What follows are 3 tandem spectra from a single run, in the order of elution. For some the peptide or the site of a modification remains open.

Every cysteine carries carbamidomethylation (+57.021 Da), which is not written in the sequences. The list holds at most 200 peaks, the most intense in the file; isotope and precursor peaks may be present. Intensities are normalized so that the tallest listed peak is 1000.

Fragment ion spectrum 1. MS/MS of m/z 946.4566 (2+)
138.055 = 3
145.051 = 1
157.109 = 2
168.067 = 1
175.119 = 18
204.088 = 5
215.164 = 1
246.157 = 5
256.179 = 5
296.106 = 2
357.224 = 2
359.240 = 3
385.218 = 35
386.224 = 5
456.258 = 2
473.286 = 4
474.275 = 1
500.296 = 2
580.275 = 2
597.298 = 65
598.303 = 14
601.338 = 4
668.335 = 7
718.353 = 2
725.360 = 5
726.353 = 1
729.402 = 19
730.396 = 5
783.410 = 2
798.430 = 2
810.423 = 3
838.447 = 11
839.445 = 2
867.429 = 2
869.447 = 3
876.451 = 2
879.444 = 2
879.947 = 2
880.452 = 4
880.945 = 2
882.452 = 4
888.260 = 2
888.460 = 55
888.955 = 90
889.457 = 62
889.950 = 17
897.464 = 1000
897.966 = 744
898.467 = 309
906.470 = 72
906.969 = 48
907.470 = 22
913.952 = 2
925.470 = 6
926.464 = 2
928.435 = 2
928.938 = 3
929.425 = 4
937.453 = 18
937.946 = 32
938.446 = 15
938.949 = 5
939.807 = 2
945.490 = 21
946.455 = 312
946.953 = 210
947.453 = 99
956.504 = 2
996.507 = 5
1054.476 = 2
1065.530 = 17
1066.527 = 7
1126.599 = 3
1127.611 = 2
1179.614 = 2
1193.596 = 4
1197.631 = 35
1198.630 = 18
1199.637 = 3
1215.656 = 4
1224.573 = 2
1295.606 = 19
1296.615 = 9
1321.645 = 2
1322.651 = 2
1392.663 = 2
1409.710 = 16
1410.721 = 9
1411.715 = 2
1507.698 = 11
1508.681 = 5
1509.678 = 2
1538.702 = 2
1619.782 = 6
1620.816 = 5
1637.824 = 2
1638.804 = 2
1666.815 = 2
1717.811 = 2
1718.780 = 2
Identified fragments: 175.119 (y1), 246.157 (y2), 359.240 (y3), 473.286 (y4), 601.338 (y5), 729.402 (y6), 1054.476 (y9), 1224.573 (y11), 1295.606 (y12), 1507.698 (y14), 256.179 (b2), 385.218 (b3), 597.298 (b5), 668.335 (b6), 725.360 (b7), 838.447 (b8), 157.109 (y1-H2O), 456.258 (y4-NH3), 798.430 (y7-H2O), 1126.599 (y11-H3PO4), 1197.631 (y12-H3PO4), 1409.710 (y14-H3PO4), 1637.824 (y16-H3PO4), 1718.780 (y16-NH3), 580.275 (b5-NH3), 1065.530 (b11-H3PO4), 1193.596 (b12-H3PO4), 1321.645 (b13-H3PO4), 718.353 (b14-H3PO4^2), 357.224 (a3), 897.464 (precursor-H3PO4^2), 937.453 (precursor-H2O^2), 937.946 (precursor-NH3^2), 946.455 (precursor^2), 386.224 (b3+i), 598.303 (b5+i), 839.445 (b8+i), 897.966 (precursor-H3PO4^2+i), 898.467 (precursor-H3PO4^2+2i), 938.446 (precursor-NH3^2+i), 938.949 (precursor-NH3^2+2i), 946.953 (precursor^2+i), 947.453 (precursor^2+2i), 1066.527 (b11-H3PO4+i), 1127.611 (y11-H3PO4+i), 1198.630 (y12-H3PO4+i), 1199.637 (y12-H3PO4+2i), 1296.615 (y12+i), 1322.651 (b13-H3PO4+i), 1410.721 (y14-H3PO4+i), 1411.715 (y14-H3PO4+2i)
Proposed peptide: RVEPDAGLS[Phospho]ASQQNLAR
Est. probability: 0.45
Also possible: RVEPDAGLSAS[Phospho]QQNLAR [0.45]

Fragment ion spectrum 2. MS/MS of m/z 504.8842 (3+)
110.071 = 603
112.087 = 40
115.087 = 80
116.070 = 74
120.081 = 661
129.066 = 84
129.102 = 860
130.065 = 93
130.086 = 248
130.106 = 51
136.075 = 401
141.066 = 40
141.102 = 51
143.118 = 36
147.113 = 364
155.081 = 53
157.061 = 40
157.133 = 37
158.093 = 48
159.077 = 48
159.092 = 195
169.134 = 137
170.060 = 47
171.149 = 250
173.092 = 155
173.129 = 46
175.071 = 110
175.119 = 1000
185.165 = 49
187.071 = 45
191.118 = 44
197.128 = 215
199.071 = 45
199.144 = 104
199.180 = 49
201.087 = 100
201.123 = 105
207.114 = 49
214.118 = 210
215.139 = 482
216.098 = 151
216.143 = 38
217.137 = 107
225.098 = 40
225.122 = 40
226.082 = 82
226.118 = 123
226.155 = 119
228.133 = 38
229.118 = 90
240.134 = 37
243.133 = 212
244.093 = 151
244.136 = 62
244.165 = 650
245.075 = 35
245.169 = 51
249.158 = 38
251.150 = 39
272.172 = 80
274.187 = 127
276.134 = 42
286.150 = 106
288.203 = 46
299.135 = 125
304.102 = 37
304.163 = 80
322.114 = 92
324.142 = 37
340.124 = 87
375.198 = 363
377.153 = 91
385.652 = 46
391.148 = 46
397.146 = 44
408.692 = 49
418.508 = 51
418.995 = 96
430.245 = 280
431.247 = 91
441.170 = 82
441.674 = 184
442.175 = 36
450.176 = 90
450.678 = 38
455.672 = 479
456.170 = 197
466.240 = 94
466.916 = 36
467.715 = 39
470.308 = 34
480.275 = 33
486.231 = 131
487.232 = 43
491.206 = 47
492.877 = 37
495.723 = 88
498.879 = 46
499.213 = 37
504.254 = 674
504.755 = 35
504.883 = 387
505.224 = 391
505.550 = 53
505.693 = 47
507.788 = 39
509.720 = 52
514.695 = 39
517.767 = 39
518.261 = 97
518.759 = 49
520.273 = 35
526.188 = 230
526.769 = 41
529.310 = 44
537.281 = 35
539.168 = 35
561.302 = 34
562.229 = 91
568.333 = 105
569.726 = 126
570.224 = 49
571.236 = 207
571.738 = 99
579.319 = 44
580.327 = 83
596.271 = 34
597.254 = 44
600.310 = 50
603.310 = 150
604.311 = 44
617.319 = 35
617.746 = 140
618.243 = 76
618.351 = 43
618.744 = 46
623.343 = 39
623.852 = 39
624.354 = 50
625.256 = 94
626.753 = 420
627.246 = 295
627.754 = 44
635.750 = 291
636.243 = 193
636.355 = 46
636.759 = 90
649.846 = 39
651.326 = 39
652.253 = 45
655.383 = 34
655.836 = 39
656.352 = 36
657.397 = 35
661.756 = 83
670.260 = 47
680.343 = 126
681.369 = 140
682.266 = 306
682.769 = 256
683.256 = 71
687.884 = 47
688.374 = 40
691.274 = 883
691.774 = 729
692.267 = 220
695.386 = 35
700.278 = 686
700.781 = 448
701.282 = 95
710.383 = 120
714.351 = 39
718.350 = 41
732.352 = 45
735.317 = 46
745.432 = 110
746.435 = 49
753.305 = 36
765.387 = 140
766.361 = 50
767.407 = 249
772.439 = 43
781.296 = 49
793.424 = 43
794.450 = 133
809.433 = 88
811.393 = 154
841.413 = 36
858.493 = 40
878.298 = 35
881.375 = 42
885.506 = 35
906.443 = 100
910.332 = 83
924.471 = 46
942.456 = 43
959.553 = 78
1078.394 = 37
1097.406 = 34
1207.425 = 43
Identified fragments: 175.119 (y1), 304.163 (y2), 375.198 (y3), 603.310 (y5), 732.352 (y6), 450.176 (y7^2), 514.695 (y8^2), 571.236 (y9^2), 635.750 (y10^2), 700.278 (y11^2), 243.133 (b2), 781.296 (b6), 910.332 (b7), 158.093 (y1-NH3), 286.150 (y2-H2O), 486.231 (y4-H2O), 441.170 (y7-H2O^2), 562.229 (y9-H2O^2), 626.753 (y10-H2O^2), 627.246 (y10-NH3^2), 691.274 (y11-H2O^2), 225.122 (b2-H2O), 215.139 (a2), 498.879 (precursor-H2O^3), 504.883 (precursor^3), 539.168 (ELEE[Cation:Ca] internal), 112.087 (immonium R-NH3), 216.143 (a2+i), 244.136 (b2+i), 450.678 (y7^2+i), 487.232 (y4-H2O+i), 499.213 (precursor-H2O^3+i), 571.738 (y9^2+i), 604.311 (y5+i), 627.754 (y10-NH3^2+i), 691.774 (y11-H2O^2+i), 700.781 (y11^2+i), 701.282 (y11^2+2i)
Proposed peptide: IEELEEEVEAER, carrying a calcium ion in place of two protons (+37.947 Da) at an undetermined site
Est. probability: 0.90

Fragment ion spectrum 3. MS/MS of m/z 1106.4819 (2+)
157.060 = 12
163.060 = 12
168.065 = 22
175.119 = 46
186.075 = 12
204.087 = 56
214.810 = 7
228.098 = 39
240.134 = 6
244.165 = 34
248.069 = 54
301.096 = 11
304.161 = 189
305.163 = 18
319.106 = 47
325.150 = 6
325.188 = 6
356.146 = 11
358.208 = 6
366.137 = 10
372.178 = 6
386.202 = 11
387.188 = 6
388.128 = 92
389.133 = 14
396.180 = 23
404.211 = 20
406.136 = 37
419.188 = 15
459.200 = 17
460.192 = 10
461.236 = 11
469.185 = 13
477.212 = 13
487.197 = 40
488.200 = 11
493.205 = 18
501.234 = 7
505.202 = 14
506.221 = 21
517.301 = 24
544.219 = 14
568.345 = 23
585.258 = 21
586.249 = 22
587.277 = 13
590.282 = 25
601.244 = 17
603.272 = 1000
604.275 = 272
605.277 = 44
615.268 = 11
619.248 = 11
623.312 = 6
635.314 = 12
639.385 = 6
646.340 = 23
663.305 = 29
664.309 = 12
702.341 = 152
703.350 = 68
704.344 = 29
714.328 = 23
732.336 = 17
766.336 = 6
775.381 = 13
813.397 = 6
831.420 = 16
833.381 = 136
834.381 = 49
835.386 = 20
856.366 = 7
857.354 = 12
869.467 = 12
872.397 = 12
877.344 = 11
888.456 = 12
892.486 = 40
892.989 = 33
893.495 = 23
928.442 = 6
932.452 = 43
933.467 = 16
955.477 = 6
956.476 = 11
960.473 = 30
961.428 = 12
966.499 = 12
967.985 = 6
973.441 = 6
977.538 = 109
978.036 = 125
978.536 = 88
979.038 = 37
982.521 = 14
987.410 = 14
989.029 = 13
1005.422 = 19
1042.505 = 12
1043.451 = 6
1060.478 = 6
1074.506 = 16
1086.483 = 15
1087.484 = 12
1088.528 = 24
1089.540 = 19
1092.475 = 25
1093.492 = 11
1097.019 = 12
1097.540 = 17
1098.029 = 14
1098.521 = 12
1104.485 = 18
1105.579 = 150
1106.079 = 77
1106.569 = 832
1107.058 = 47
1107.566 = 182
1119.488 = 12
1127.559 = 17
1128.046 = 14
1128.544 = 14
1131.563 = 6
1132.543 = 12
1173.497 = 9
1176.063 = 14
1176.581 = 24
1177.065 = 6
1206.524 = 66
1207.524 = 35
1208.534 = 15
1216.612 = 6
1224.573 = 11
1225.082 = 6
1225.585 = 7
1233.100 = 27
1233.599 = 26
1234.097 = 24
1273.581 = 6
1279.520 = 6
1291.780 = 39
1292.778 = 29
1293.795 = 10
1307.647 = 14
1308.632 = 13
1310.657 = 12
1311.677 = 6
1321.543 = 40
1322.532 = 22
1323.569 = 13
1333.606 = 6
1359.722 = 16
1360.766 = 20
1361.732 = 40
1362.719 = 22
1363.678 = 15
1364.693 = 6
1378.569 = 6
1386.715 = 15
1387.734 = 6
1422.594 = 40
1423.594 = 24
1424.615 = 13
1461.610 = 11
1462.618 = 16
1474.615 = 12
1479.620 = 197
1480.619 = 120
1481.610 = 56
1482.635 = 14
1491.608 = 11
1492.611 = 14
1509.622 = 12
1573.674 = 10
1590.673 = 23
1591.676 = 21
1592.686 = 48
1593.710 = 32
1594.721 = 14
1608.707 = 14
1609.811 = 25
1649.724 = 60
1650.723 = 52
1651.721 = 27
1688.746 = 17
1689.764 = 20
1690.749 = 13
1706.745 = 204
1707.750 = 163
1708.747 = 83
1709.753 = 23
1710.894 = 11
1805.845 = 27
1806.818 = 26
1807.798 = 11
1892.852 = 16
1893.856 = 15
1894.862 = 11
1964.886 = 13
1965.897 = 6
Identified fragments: 175.119 (y1), 304.161 (y2), 419.188 (y3), 506.221 (y4), 603.272 (y5), 702.341 (y6), 833.381 (y7), 932.452 (y8), 1092.475 (y9), 1206.524 (y10), 1321.543 (y11), 1422.594 (y12), 1479.620 (y13), 1592.686 (y14), 1649.724 (y15), 1706.745 (y16), 1892.852 (y18), 248.069 (b2), 319.106 (b3), 406.136 (b4), 505.202 (b5), 619.248 (b7), 732.336 (b8), 1005.422 (b11), 1378.569 (b14), 1509.622 (b15), 585.258 (y5-H2O), 586.249 (y5-NH3), 1461.610 (y13-H2O), 1688.746 (y16-H2O), 973.441 (y19-H2O^2), 301.096 (b3-H2O), 388.128 (b4-H2O), 487.197 (b5-H2O), 544.219 (b6-H2O), 601.244 (b7-H2O), 714.328 (b8-H2O), 872.397 (b10-H2O), 987.410 (b11-H2O), 1491.608 (b15-H2O), 1590.673 (b16-H2O), 477.212 (a5), 1481.610 (a15), 387.188 (LGTD internal), 305.163 (y2+i), 389.133 (b4-H2O+i), 488.200 (b5-H2O+i), 604.275 (y5+i), 605.277 (y5+2i), 703.350 (y6+i), 834.381 (y7+i), 835.386 (y7+2i), 1207.524 (y10+i), 1208.534 (y10+2i), 1423.594 (y12+i), 1462.618 (y13-H2O+i), 1480.619 (y13+i), 1492.611 (b15-H2O+i), 1591.676 (b16-H2O+i), 1650.723 (y15+i), 1651.721 (y15+2i), 1707.750 (y16+i), 1708.747 (y16+2i), 1709.753 (y16+3i), 1893.856 (y18+i), 1894.862 (y18+2i)
Proposed peptide: SCASVGGLGTDNCVMVPSDER selected as M+1
Est. probability: 0.99
Backbone bonds with an ion: 19 of 20

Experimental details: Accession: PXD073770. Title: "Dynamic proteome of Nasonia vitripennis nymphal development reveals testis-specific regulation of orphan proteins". The biological material was derived from Nasonia vitripennis. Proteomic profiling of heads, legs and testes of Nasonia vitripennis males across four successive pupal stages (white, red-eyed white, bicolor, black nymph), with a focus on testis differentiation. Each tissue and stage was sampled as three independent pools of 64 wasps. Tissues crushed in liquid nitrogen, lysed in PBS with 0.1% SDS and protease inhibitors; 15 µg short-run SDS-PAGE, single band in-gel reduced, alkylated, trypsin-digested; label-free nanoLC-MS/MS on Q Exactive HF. The digest was prepared with trypsin. The mass spectrometer was Q Exactive HF.